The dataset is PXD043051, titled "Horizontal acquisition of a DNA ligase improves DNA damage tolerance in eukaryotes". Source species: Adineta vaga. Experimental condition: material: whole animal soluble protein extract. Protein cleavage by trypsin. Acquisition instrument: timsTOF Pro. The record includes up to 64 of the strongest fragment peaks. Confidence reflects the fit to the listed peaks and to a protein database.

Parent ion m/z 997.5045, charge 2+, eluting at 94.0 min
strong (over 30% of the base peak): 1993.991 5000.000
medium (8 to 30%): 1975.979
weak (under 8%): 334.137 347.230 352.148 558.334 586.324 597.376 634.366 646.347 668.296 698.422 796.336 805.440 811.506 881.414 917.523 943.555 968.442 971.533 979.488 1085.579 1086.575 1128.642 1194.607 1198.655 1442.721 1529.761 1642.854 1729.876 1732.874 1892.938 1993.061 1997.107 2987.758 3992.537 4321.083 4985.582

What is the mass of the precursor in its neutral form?
1992.994 Da, from (m/z − 1.00728) × 2.

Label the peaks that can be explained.
y3+	347.230
y5+	597.376
y6+	698.422
y7+	811.506
y8+	971.533
y9+	1085.579
y10+	1198.655
y12+	1442.721
y13+	1529.761
y14+	1642.854
y15+	1729.876
y16+	1892.938
b3+	352.148
b7+	796.336
b3-H2O+	334.137
precursor+	1993.991
y9+ 13C	1086.575

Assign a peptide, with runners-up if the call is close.
TYSLSDEINC[Carbamidomethyl]LTHLLSK
ID confidence: confident

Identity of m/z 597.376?
At m/z 597.376: y5+, corresponding to the last 5 residues (HLLSK), charge 1+.